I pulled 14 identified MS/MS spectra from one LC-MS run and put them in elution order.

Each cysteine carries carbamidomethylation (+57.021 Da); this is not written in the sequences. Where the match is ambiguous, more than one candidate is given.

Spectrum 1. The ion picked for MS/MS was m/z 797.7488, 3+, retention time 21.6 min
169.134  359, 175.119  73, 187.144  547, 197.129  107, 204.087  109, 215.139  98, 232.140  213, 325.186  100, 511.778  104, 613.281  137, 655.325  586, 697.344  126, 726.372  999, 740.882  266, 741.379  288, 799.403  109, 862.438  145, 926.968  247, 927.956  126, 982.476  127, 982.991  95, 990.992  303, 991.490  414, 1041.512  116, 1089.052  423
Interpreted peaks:
175.12 → y1 +R
232.14 → y2 +G
511.78 → y9++
740.88 → y13++
862.44 → y15++ +KD
926.97 → y16++ +E
990.99 → y17++ +Q
1089.05 → y19++ +PV
726.37 → y19+++
215.14 → b2 +TL
982.48 → y17-NH3++
197.13 → b2-H2O
187.14 → a2
325.19 → int. PVQ
741.38 → y13++ iso1
991.49 → y17++ iso1
Call: TLPVQEKDTVEESARPHLEGR
Conf.: 0.90
Error: +2.3 ppm
Explained intensity: 72%
Protein match: NADH:ubiquinone oxidoreductase core subunit V3 (Ndufv3, Q3U422)

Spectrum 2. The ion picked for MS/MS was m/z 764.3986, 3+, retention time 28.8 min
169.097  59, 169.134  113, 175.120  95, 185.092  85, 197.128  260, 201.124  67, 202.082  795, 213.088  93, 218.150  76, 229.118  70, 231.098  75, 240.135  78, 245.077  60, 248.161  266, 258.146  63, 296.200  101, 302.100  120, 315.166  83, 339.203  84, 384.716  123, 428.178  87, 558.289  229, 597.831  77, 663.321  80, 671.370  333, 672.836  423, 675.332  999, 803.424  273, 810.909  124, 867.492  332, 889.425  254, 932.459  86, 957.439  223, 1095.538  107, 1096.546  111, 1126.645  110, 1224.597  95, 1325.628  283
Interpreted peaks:
248.16 → y2 +TK
675.33 → y6
803.42 → y7 +K
932.46 → y8 +E
1095.54 → y9 +Y
1325.63 → y11 +TE
663.32 → y11++
810.91 → y14++ +PVV
202.08 → b2 +SN
315.17 → b3 +I
558.29 → b5 +KD
671.37 → b6 +L
384.72 → b7++ +P
867.49 → b8 +V
169.13 → int. PV-CO
185.09 → int. PS
197.13 → int. PV
201.12 → int. VT
213.09 → int. TE-H2O
229.12 → int. DL
231.10 → int. TE
240.14 → int. EK-H2O
258.15 → int. EK
296.20 → int. PVV
428.18 → int. PSNE
1096.55 → y9 iso1
Call: SNIKDLPVVTEYEKPSNETK
Conf.: 0.99
Error: +2.1 ppm
Explained intensity: 76%
Protein match: Interleukin-5 receptor subunit alpha (Il5ra, P21183)

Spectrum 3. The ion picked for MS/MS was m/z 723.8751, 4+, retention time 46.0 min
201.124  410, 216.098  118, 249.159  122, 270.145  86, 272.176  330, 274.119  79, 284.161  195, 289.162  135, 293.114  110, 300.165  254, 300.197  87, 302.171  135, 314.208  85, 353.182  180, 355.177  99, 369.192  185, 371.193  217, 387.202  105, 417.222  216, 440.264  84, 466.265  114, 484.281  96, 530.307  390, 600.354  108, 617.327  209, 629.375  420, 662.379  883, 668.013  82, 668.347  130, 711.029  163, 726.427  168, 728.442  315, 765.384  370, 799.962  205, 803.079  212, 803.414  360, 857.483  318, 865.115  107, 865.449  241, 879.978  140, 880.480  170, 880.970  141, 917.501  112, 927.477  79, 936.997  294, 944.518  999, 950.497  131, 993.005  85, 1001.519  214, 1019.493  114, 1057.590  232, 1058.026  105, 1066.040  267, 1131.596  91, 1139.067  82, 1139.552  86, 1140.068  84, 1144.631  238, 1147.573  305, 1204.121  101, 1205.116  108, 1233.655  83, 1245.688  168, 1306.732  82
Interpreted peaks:
662.38 → y12++
726.43 → y13++ +K
799.96 → y14++ +F
879.98 → y15++ +C
937.00 → y16++ +N
1001.52 → y17++ +E
668.01 → y17+++
1066.04 → y18++ +E
711.03 → y18+++
1147.57 → y19++ +Y
765.38 → y19+++
1204.12 → y20++ +I
803.08 → y20+++
865.12 → y22+++ +SV
387.20 → b3 +IWS
1306.73 → y12-NH3
993.01 → y17-NH3++
1139.07 → y19-NH3++
369.19 → b3-H2O
272.18 → a2
216.10 → int. ASG
668.35 → y17+++ iso1
803.41 → y20+++ iso1
865.45 → y22+++ iso1
880.48 → y15++ iso1
Call: IWSVIYEENCFKPQTIQRPLASGR
Conf.: 0.99
Error: -1.4 ppm
Explained intensity: 43%
Protein match: ERO1-like protein alpha (Ero1a, Q8R180)

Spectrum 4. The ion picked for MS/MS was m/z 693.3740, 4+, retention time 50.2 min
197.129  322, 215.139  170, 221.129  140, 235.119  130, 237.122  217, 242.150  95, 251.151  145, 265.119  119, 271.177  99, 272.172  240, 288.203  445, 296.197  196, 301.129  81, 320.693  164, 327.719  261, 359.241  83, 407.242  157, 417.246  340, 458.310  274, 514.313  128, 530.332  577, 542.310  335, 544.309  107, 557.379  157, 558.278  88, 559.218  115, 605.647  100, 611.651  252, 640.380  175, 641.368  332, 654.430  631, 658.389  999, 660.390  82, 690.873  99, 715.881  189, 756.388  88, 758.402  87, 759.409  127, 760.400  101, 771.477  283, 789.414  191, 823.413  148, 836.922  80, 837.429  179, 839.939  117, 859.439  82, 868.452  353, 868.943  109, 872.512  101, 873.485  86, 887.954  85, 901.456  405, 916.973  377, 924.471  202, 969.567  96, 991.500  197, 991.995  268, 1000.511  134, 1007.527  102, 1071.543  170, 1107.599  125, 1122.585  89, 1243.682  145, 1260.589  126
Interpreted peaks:
288.20 → y2 +LR
417.25 → y3 +E
530.33 → y4 +I
658.39 → y5 +Q
771.48 → y6 +I
872.51 → y7 +T
969.57 → y8 +P
789.41 → y20+++
542.31 → b4
1243.68 → b11
690.87 → b12++ +H
836.92 → b14++ +YE
558.28 → b14+++
901.46 → b15++ +E
1000.51 → b17++ +PT
271.18 → y2-NH3
640.38 → y5-H2O
641.37 → y5-NH3
320.69 → y5-H2O++
991.50 → b17-H2O++
992.00 → b17-NH3++
514.31 → a4
197.13 → int. TI-H2O
215.14 → int. TI
235.12 → int. HP
242.15 → int. IQ
251.15 → int. LH
301.13 → int. HY
559.22 → int. HYEE
Call: YKLHPSFLSAVHYEEPTIQIELR
Conf.: 0.99
Error: +6.5 ppm
Explained intensity: 53%
Protein match: Tumor-associated calcium signal transducer 2 (Tacstd2, Q8BGV3)

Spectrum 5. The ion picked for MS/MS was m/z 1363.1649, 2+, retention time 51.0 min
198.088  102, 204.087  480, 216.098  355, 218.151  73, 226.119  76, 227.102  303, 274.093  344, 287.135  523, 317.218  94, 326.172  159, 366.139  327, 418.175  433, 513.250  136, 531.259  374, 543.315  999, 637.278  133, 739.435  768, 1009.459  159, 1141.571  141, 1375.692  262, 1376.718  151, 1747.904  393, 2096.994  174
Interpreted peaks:
218.15 → y2 +AK
317.22 → y3 +V
543.32 → y5 +PE
739.44 → y7 +PV
1375.69 → y13
216.10 → b2 +NT
287.14 → b3 +A
418.18 → b4 +M
531.26 → b5 +L
198.09 → b2-H2O
513.25 → b5-H2O
226.12 → int. PQ
227.10 → int. PE
326.17 → int. VPE
637.28 → int. PHGVMD
Call: NTAMLVCSTPQFPHGVMDPVPEVAK
Conf.: 0.90
Error: +2.9 ppm
Explained intensity: 69%
Protein match: Sphingosine-1-phosphate lyase 1 (Sgpl1, Q8R0X7)

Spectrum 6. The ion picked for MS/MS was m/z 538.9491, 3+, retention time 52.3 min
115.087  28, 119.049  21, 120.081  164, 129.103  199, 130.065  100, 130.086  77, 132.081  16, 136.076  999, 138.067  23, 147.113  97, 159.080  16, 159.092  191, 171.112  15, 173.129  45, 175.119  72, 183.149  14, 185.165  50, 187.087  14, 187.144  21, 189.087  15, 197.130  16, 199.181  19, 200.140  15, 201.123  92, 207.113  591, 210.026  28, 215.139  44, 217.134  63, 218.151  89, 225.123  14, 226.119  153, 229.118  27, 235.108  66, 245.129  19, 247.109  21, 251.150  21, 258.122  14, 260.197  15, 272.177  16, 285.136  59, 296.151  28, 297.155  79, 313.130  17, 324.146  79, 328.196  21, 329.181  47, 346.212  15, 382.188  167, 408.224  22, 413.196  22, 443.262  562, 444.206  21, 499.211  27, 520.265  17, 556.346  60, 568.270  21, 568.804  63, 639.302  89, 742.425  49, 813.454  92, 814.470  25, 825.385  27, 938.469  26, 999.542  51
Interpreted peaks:
147.11 → y1 +K
218.15 → y2 +A
346.21 → y3 +Q
443.26 → y4 +P
556.35 → y5 +L
742.43 → y6 +W
999.54 → y8 +WA
568.80 → y9++ +H
235.11 → b2 +AY
129.10 → y1-H2O
130.09 → y1-NH3
200.14 → y2-H2O
201.12 → y2-NH3
328.20 → y3-H2O
329.18 → y3-NH3
207.11 → a2
217.13 → int. PF-CO
226.12 → int. PQ
245.13 → int. PF
258.12 → int. WA
285.14 → int. FH
296.15 → int. HW-CO
297.16 → int. PQA
324.15 → int. HW
382.19 → int. PFH
444.21 → int. WAW
568.27 → int. PFHW
639.30 → int. PFHWA
825.39 → int. PFHWAW
120.08 → imm F
136.08 → imm Y
159.09 → imm W
Call: AYPFHWAWLPQAK
Conf.: 0.99
Error: +6.9 ppm
Explained intensity: 82%
Protein match: Phosphatidylinositol 4-kinase type 2-beta (Pi4k2b, Q8CBQ5)

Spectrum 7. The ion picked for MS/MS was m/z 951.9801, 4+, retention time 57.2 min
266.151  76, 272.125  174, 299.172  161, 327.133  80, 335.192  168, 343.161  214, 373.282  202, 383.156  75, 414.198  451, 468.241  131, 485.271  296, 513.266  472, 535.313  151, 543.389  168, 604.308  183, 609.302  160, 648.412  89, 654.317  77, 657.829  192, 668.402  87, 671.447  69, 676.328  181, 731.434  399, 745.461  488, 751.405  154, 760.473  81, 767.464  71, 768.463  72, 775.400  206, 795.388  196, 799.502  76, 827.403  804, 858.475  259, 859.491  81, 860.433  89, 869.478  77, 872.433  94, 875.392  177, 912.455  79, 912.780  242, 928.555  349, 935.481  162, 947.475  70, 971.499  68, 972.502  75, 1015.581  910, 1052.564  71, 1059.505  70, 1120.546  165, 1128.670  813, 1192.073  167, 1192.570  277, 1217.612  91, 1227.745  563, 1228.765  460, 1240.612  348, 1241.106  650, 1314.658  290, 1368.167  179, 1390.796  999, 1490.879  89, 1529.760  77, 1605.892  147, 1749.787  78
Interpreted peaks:
335.19 → y3 +STK
535.31 → y5 +SL
731.43 → y7 +PV
1217.61 → y11
609.30 → y11++
1314.66 → y12 +P
657.83 → y12++
1529.76 → y15 +ASG
1192.07 → y23++
1240.61 → y24++ +P
827.40 → y24+++
1368.17 → y27++ +PSA
912.46 → y27+++
872.43 → b9
971.50 → b10 +V
383.16 → b4-H2O
654.32 → b7-H2O
1052.56 → b11-H2O
947.48 → p-H2O++++
266.15 → int. APP
272.13 → int. SSP
343.16 → int. SPGT
972.50 → b10 iso1
1192.57 → y23++ iso1
1241.11 → y24++ iso1
Call: ESSPGTLSLVVPSAPPQEEAEAVASGPHFSDPVSLSTK
Conf.: 0.90
Error: +4.5 ppm
Explained intensity: 34%
Protein match: Arrestin domain-containing protein 1 (Arrdc1, Q99KN1)

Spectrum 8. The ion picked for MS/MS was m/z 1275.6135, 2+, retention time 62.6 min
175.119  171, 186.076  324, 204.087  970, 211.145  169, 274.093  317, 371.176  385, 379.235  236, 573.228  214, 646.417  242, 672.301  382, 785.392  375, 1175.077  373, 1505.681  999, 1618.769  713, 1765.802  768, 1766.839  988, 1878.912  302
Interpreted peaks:
175.12 → y1 +R
1505.68 → y12
1618.77 → y13 +L
1765.80 → y14 +F
1878.91 → y15 +L
573.23 → b5
672.30 → b6 +V
785.39 → b7 +L
211.15 → int. PL
371.18 → int. PLC
Call: SDPLCVLFLNTSGHQWYEVER
Conf.: 0.90
Error: +4.5 ppm
Explained intensity: 56%
Protein match: Copine-3 (Cpne3, Q8BT60)

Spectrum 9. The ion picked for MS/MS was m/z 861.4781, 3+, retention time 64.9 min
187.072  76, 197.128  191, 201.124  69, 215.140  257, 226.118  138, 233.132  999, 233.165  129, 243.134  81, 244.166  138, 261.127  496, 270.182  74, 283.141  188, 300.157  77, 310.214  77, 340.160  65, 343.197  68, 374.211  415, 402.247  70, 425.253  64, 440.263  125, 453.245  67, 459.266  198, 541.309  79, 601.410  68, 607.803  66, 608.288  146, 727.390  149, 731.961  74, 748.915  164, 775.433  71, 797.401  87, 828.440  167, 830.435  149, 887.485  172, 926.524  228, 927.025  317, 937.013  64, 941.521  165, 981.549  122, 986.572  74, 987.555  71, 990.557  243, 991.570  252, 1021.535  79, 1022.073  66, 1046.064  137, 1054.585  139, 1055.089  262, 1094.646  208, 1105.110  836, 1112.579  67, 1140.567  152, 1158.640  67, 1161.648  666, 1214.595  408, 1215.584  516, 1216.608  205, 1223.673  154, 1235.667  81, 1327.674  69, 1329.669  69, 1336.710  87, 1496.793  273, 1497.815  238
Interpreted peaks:
601.41 → y5
1094.65 → y10
731.96 → y13++ +IVR
926.52 → y16++ +MEE
990.56 → y17++ +Q
1054.59 → y18++ +Q
1105.11 → y19++ +T
1161.65 → y20++ +I
261.13 → b2 +M(+15.99)I
374.21 → b3 +I
981.55 → y17-H2O++
1046.06 → y18-NH3++
197.13 → b2-CH4SO
310.21 → b3-CH4SO
1215.58 → b10-H2O
233.13 → a2
201.12 → int. SL
215.14 → int. IT
243.13 → int. EI
343.20 → int. ITQ
927.03 → y16++ iso1
1055.09 → y18++ iso1
Call: M(+15.99)IITQQMEEIVRPLGPESLLLR
Conf.: 0.90
Error: +5.9 ppm
Explained intensity: 55%
Protein match: Phospholipid-transporting ATPase IF (Atp11b, Q6DFW5)

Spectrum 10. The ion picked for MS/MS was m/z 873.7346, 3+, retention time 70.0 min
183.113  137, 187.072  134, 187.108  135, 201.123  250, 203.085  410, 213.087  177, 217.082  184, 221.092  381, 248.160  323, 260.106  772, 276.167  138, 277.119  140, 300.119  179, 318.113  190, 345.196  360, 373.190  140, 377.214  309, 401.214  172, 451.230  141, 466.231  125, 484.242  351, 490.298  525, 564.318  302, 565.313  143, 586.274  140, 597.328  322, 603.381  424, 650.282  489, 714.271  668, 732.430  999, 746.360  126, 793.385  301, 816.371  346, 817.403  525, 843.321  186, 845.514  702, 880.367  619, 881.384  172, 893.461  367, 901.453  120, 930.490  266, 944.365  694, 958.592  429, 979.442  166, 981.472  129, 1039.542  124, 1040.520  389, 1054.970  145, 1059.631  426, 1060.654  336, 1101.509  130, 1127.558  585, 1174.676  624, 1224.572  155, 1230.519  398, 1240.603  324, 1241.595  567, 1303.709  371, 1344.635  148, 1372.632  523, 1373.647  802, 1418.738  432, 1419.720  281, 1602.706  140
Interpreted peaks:
248.16 → y2 +TK
714.27 → y6
843.32 → y7 +E
944.37 → y8 +T
221.09 → b2 +YG
746.36 → b7
817.40 → b8 +A
930.49 → b9 +I
650.28 → y6-CH4SO
880.37 → y8-CH4SO
979.44 → y9-CH4SO
203.09 → b2-H2O
Call: YGLPDSLAILSEMGEVTEGM(+15.99)M(+15.99)DTK
Conf.: 0.90
Error: +0.7 ppm
Explained intensity: 23%
Protein match: PAT complex subunit CCDC47 (Ccdc47, Q9D024)

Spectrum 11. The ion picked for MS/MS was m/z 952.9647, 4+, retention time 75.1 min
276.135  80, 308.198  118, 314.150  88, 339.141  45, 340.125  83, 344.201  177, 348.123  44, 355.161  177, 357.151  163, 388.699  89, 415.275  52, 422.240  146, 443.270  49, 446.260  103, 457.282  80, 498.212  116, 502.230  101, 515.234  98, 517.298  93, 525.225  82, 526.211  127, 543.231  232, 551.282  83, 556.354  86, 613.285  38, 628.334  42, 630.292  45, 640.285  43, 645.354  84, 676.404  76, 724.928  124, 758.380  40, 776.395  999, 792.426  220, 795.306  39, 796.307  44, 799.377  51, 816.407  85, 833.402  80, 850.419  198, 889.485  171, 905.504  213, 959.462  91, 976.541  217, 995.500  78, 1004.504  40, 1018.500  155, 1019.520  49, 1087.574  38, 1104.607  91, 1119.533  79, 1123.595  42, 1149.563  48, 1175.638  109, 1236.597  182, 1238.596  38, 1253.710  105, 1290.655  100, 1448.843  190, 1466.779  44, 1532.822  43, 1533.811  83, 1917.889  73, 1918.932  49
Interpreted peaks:
422.24 → y3 +FQK
551.28 → y4 +E
776.40 → y6 +PQ
388.70 → y6++
889.49 → y7 +I
1149.56 → y9 +ME
1236.60 → y10 +S
357.15 → b3 +QNN
543.23 → b4 +W
640.29 → b5 +P
850.42 → b7 +PL
833.40 → b14++
758.38 → y6-H2O
339.14 → b3-H2O
340.13 → b3-NH3
525.23 → b4-H2O
526.21 → b4-NH3
515.23 → a4
276.14 → int. FQ
308.20 → int. PPL
348.12 → int. SME
355.16 → int. PQE
502.23 → int. PQEF
630.29 → int. PQEFQ
Call: QNNWPPLPSFCPVKPCFFQDISMEIPQEFQK
Conf.: 0.90
Error: +10.7 ppm
Explained intensity: 49%
Further peaks fit a co-eluting peptide: MLVVLLQANRDPDTAIDDAQVELDAQALFQAGELK (4+, m/z 953.50): b3 344.20, b4 443.27, y4 446.26, y5 517.30, b5 556.35, y6 645.35, y7 792.43, y8 905.50, y9 976.54, y10 1104.61, y11 1175.64, b11 1253.71

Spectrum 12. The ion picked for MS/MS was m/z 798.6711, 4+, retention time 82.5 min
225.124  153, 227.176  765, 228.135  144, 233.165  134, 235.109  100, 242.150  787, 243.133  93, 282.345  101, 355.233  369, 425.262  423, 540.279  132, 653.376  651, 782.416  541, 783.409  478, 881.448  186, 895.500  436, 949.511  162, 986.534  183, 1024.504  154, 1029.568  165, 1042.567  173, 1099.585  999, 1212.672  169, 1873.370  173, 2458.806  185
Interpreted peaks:
425.26 → y3 +LHR
653.38 → y5 +LD
782.42 → y6 +E
895.50 → y7 +L
1042.57 → y8 +F
1099.59 → y9 +G
1212.67 → y10 +L
227.18 → b2 +LI
225.12 → int. LE-H2O
235.11 → int. FS
242.15 → int. IQ
243.13 → int. LE
355.23 → int. IIQ
Call: LIIQIWDNDKFSLDDYLGFLELDLHR
Conf.: 0.90
Error: +6.7 ppm
Explained intensity: 72%
Protein match: Myoferlin (Myof, Q69ZN7)

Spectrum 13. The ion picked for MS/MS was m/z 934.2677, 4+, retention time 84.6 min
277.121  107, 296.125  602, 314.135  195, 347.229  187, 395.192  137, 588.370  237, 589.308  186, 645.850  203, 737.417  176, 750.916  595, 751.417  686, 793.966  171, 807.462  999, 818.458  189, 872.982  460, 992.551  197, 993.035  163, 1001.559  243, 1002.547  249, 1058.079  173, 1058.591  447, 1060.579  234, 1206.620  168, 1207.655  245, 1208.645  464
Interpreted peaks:
347.23 → y3 +SLK
588.37 → y5 +LQ
818.46 → y7 +TE
1060.58 → y9 +EI
1207.66 → y10 +F
589.31 → b10++
645.85 → b11++ +L
750.92 → b13++ +PL
807.46 → b14++ +I
872.98 → b15++ +M
1001.56 → b18++ +LSG
1058.08 → b19++ +L
992.55 → b18-H2O++
993.04 → b18-NH3++
277.12 → int. FE
296.13 → int. PDT-H2O
314.14 → int. PDT
751.42 → b13++ iso1
Call: LQTNAHNRLELPLIMLSGLPDTVFEITELQSLK
Conf.: 0.90
Error: +7.8 ppm
Explained intensity: 77%
Protein match: Volume-regulated anion channel subunit LRRC8C (Lrrc8c, Q8R502)

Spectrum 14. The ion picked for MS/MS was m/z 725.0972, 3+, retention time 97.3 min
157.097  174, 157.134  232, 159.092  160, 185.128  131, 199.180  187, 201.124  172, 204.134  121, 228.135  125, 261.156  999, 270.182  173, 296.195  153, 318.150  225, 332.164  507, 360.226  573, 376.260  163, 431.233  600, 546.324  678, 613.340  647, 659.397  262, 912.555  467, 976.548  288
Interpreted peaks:
204.13 → y2 +GK
261.16 → y3 +G
360.23 → y4 +V
546.32 → y6 +SV
976.55 → y10
185.13 → b2 +AL
332.16 → b3 +M(+15.99)
431.23 → b4 +V
912.56 → y19-H2O++
613.34 → b6-H2O
157.13 → a2
157.10 → int. VG
201.12 → int. IS
228.14 → int. VGA
270.18 → int. IVG
318.15 → int. LGM(+15.99)
Call: ALM(+15.99)VISIIVGALGM(+15.99)LLSVVGGK
Conf.: 0.90
Error: +3.3 ppm
Explained intensity: 87%
Protein match: Claudin-4 (Cldn4, O35054)

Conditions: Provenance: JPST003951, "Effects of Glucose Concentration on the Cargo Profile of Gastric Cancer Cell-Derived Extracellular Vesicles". Biological source: Mus musculus. EVs isolated from conditioned media of GAN-KP cells; proteins analysed by LC-MS/MS on a Q Exactive and searched against SwissProt Mus musculus. Recorded for this sample: strain: GAN-KP gastric cancer cells; material: extracellular vesicles from conditioned medium. Proteins were proteolysed with trypsin. These spectra were measured on Q Exactive.